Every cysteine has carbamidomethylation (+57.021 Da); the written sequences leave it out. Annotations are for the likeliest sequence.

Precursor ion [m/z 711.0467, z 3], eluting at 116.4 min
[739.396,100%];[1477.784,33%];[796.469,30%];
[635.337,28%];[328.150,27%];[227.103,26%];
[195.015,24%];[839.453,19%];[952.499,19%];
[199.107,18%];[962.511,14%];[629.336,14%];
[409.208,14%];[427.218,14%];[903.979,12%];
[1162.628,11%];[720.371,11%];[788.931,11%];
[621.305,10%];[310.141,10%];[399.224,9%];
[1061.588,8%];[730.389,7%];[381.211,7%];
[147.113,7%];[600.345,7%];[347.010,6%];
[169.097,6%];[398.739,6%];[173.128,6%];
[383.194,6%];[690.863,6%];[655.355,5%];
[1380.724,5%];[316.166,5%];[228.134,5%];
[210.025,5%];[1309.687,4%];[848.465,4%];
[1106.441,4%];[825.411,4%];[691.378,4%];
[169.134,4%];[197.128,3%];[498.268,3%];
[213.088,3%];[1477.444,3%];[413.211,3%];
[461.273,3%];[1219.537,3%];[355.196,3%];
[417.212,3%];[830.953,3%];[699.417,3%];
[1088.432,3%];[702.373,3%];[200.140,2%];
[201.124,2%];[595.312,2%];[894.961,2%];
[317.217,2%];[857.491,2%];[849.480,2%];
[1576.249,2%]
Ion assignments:
m/z 147.113: y1 +K
m/z 317.217: y3 +GL
m/z 461.273: y5 +GS
m/z 621.305: y6 +C
m/z 720.371: y7 +V
m/z 848.465: y8 +K
m/z 962.511: y9 +N
m/z 1061.588: y10 +V
m/z 1162.628: y11 +T
m/z 1309.687: y12 +F
m/z 655.355: y12++
m/z 1380.724: y13 +A
m/z 690.863: y13++
m/z 1477.784: y14 +P
m/z 739.396: y14++
m/z 788.931: y15++ +V
m/z 839.453: y16++ +T
m/z 903.979: y17++ +E
m/z 952.499: y18++ +P
m/z 635.337: y18+++
m/z 228.134: b3 +GGL
m/z 702.373: y7-H2O
m/z 730.389: y14-H2O++
m/z 830.953: y16-NH3++
m/z 894.961: y17-H2O++
m/z 200.140: a3
m/z 169.097: PA internal
m/z 169.134: VP-CO internal
m/z 173.128: TV-CO internal
m/z 197.128: VP internal
m/z 199.107: PE-CO internal
m/z 201.124: TV internal
m/z 227.103: PE internal
m/z 310.141: PET-H2O internal
m/z 316.166: PAF internal
m/z 328.150: PET internal
m/z 417.212: PAFT internal
m/z 427.218: PETV internal
m/z 595.312: PETVPA internal
Best hit: GGLPETVPAFTVNKVCGSGLK
Match confidence: 99%
Could also be: nothing close
Monoisotopic mass: 2130.1143 Da
Error: +1.8 ppm
Bond coverage: 16 of 20
Protein match: Probable acetyl-CoA acyltransferase (SAV0354, Q99WM3)
Neutral mass: 2130.118 Da
Order not fixed by the main ion series: G1-L3, G17-S18, G19-L20

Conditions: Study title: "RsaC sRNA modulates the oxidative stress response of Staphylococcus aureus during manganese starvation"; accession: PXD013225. Source species: Staphylococcus aureus. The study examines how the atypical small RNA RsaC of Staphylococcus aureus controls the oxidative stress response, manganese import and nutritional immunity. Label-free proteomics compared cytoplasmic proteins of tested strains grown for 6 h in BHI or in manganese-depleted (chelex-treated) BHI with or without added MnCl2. Recorded for this sample: material: cytoplasmic proteins; method: label-free nanoLC-MS/MS. Digestion: trypsin.